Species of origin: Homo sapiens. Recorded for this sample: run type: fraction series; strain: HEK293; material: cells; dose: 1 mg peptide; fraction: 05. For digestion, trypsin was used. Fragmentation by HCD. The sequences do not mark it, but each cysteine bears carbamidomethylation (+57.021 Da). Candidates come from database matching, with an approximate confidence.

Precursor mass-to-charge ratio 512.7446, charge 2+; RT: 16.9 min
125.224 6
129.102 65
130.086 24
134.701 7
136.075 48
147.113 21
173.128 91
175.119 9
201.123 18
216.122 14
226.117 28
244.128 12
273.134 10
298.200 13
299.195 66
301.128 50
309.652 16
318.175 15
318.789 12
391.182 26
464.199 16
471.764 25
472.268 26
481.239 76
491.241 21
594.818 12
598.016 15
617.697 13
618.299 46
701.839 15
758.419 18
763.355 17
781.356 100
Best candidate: (carb)-SIYHYGNK
Estimated probability: 99%
Formula: C46H65N13O14 | Monoisotopic mass: 1023.4774 Da | Error: -2.7 ppm | Explained intensity: 57% | Bond coverage: 5 of 7 | Source protein: Lariat debranching enzyme (DBR1, Q9UK59) | Species: Homo sapiens | Precursor neutral mass: 1023.475 Da
Annotation:
125.224 6 unassigned
129.102 65 y1-18
130.086 24 y1-17
134.701 7 unassigned
136.075 48 imm Y
147.113 21 y1
173.128 91 unassigned
175.119 9 unassigned
201.123 18 unassigned
216.122 14 unassigned
226.117 28 b2-18
244.128 12 b2
273.134 10 internal-YH-28
298.200 13 unassigned
299.195 66 unassigned
301.128 50 internal-YH
309.652 16 y5^2
318.175 15 y3
318.789 12 unassigned
391.182 26 y6^2
464.199 16 unassigned
471.764 25 unassigned
472.268 26 unassigned
481.239 76 y4
491.241 21 unassigned
594.818 12 unassigned
598.016 15 unassigned
617.697 13 unassigned
618.299 46 y5
701.839 15 unassigned
758.419 18 unassigned
763.355 17 unassigned
781.356 100 y6